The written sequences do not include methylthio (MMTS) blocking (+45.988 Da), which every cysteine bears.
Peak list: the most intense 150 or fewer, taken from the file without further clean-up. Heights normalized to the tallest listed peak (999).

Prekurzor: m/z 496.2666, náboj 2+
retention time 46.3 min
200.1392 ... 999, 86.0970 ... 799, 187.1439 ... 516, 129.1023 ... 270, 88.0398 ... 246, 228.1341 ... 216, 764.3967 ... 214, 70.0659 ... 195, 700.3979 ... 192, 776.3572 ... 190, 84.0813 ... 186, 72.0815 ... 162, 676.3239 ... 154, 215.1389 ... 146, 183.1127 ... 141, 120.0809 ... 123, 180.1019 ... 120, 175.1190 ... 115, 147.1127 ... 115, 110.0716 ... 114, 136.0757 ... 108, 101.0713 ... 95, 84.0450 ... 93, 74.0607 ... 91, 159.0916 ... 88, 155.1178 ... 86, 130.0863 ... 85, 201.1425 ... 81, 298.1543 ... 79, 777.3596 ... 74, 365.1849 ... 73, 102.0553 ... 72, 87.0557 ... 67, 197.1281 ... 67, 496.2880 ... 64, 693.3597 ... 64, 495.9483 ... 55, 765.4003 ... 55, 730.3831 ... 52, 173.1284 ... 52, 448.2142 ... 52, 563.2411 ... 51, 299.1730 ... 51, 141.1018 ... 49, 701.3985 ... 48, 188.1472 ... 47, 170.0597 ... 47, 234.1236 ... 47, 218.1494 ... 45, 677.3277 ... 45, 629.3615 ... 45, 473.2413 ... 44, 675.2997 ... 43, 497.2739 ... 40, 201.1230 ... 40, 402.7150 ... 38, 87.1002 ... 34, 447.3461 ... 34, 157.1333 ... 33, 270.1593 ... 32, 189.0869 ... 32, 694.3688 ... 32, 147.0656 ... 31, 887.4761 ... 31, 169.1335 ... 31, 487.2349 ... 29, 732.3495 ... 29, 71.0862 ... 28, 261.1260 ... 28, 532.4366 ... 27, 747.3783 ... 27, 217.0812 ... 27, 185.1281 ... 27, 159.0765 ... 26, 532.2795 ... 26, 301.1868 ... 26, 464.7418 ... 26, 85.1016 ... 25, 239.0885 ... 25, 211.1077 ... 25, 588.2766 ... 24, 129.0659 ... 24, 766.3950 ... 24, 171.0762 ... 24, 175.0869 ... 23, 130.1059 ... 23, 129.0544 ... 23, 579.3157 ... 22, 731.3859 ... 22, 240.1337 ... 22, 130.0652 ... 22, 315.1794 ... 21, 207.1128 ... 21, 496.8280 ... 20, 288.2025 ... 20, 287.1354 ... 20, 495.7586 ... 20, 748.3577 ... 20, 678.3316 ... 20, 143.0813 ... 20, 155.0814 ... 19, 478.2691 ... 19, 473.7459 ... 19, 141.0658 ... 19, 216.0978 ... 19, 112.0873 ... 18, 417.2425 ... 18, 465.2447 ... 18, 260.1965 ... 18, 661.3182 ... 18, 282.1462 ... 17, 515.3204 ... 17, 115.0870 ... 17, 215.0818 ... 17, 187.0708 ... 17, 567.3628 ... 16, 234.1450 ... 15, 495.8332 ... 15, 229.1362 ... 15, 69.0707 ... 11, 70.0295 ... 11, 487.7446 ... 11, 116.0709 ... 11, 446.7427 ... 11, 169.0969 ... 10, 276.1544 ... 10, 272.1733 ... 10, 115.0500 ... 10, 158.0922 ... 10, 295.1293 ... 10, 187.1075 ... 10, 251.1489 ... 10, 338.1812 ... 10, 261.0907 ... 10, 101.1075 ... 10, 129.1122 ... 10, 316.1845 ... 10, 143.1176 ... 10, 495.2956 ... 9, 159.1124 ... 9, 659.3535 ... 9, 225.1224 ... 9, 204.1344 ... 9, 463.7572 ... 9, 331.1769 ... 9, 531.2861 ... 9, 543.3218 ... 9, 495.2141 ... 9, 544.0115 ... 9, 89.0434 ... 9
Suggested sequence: NIANTLM[+15.9949]AK, 0.99
Mods: oxidation on M7
Chemical formula: C41H74N12O14S
Calculated mass: 990.5168 Da
Precursor mass error: +1.8 ppm
Intensity explained: 43%
Bond coverage: 7 of 8
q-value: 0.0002
Species: Homo sapiens
Neutral mass: 990.519 Da
Residues the ladder does not order: N1-I2
Fragment annotation: T immonium = 74.0607; K-NH3 immonium = 84.0813; L/I immonium = 86.0970; a1 = 87.0557; L/I immonium isotope = 87.1002; K immonium = 101.1075; y1-H2O = 129.1023; y1-NH3 = 130.0863; y1 = 147.1127; a2 = 200.1392; y2-NH3 = 201.1230; a2 isotope = 201.1425; b2-NH3 = 211.1077; y2 = 218.1494; b2 = 228.1341; b2 isotope = 229.1362; b3-NH3 = 282.1462; internal-ANT = 287.1354; b3 = 299.1730; y3-CH4SO = 301.1868; y6-H2O++ = 338.1812; y3 = 365.1849; y4 = 478.2691; y5-CH4SO = 515.3204; y5 = 579.3157; y6-CH4SO = 629.3615; y6 = 693.3597; y6 isotope = 694.3688; y7-CH4SO = 700.3979; y7-CH4SO isotope = 701.3985; y7 = 764.3967; y7 isotope = 765.4003

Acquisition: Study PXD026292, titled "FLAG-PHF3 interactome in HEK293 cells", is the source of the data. The sample was prepared from Homo sapiens. The study identifies PHF3 as a reader of the phosphorylated RNA polymerase II C-terminal domain and a regulator of transcription and mRNA stability. This dataset maps the PHF3 interactome: FLAG-tagged PHF3 was transiently expressed in HEK293T cells and immunoprecipitated with anti-FLAG beads, with empty-vector immunoprecipitations as controls, across several independent experiments. Recorded for this sample: strain: HEK293T; material: cells (anti-FLAG immunoprecipitate); time: 48 h after transfection. Protein digestion was performed with trypsin. Setup: Q Exactive, HCD.